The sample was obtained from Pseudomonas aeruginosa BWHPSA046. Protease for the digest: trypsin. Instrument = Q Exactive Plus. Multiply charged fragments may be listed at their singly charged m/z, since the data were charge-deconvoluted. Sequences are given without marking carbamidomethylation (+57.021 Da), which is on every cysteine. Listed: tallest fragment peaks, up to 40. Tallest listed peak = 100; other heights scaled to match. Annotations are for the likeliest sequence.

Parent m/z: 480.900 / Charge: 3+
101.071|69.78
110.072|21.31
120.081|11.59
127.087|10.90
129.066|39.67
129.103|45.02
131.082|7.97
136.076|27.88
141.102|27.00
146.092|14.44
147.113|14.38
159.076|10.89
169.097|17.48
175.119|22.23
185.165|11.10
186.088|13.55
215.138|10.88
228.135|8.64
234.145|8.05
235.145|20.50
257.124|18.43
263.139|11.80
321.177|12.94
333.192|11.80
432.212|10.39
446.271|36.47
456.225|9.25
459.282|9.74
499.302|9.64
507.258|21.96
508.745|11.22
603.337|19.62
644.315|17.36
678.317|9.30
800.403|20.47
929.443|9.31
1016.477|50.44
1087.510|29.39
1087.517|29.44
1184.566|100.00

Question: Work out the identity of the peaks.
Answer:
mz,ion
101.071,a2
110.072,imm. H
129.066,b2
129.103,y1-H2O
131.082,internal AS-CO
141.102,internal PA-CO
147.113,y1
159.076,internal AS
169.097,internal PA
186.088,internal GQ
234.145,y2
257.124,b3
321.177,y3
456.225,y8-H2O++
507.258,y4
508.745,y9++
644.315,y5
800.403,y7
929.443,y8
1016.477,y9
1087.517,y10
1184.566,y11

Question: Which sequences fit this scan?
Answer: AGQPASEGVHWSSK
Estimated confidence: near certain